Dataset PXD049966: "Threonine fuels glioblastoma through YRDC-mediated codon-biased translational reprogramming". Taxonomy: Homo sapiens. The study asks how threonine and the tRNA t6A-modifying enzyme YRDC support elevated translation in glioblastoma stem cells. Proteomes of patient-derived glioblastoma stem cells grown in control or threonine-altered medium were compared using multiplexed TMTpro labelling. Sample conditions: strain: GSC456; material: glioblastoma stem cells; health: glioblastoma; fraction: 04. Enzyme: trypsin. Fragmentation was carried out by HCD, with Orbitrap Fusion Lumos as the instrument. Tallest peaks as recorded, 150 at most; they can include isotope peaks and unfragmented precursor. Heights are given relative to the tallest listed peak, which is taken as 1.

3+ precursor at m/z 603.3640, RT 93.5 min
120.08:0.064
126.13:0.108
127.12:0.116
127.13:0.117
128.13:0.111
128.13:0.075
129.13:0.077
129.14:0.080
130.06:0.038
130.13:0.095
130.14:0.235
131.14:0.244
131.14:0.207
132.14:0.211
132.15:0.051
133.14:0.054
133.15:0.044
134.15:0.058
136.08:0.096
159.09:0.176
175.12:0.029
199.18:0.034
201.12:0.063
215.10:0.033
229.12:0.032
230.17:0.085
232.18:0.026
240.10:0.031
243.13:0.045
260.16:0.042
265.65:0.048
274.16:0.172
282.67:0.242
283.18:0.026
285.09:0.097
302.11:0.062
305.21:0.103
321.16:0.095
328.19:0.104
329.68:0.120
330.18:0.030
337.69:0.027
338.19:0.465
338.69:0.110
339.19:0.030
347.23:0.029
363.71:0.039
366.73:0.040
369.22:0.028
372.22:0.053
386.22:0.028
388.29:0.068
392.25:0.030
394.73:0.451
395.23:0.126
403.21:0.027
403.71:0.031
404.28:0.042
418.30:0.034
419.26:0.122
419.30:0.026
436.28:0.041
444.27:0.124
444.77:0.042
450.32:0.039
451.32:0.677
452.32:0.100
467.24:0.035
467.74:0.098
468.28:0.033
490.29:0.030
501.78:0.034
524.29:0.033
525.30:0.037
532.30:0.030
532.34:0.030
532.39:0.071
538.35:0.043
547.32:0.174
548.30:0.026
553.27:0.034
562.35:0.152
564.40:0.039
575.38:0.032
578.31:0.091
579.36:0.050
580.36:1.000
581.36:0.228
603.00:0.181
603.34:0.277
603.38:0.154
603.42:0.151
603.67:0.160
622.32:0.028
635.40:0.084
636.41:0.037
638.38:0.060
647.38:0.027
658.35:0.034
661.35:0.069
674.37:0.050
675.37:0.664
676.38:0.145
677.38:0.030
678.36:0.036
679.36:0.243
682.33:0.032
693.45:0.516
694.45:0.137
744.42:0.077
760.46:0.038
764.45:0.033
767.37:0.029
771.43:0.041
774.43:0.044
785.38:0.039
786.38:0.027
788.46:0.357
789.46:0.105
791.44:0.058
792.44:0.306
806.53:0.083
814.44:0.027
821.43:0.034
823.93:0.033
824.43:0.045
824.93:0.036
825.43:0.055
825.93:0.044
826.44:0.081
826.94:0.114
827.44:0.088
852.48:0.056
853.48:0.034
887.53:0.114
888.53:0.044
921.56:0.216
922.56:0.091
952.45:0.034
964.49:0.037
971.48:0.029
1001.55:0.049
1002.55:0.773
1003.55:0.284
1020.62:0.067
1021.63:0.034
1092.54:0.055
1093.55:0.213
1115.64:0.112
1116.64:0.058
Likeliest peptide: (+304.21)-NQQLVDIIEK(+304.21), probability 0.99
Modified residues: a TMTpro tag on the N-terminus and a TMTpro tag on K10 | Calculated mass: 1807.0700 Da | Precursor mass error: +0.1 ppm | Cleavages seen: 9 of 9 | Organism: Homo sapiens | Precursor neutral mass: 1807.070 Da | Stretches of unproven order: none
Peak identities:
126.13  reporter ion
127.12  reporter ion
127.13  reporter ion
128.13  reporter ion
128.13  reporter ion
129.13  reporter ion
129.14  reporter ion
130.13  reporter ion
130.14  reporter ion
131.14  reporter ion
131.14  reporter ion
132.14  reporter ion
132.15  reporter ion
133.14  reporter ion
133.15  reporter ion
134.15  reporter ion
201.12  internal-DI-28
215.10  internal-VD
229.12  internal-DI
243.13  internal-IE
305.21  tag ion
328.19  internal-LVD
347.23  y3^2
419.26  b1
451.32  y1
452.32  y1 isotope
547.32  b2
562.35  y2-18
580.36  y2
581.36  y2 isotope
647.38  a3
658.35  b3-17
675.37  b3
676.38  b3 isotope
677.38  b3 2nd isotope
693.45  y3
694.45  y3 isotope
760.46  a4
771.43  b4-17
788.46  b4
789.46  b4 isotope
806.53  y4
887.53  b5
888.53  b5 isotope
921.56  y5
922.56  y5 isotope
1002.55  b6
1003.55  b6 isotope
1020.62  y6
1021.63  y6 isotope
1115.64  b7
1116.64  b7 isotope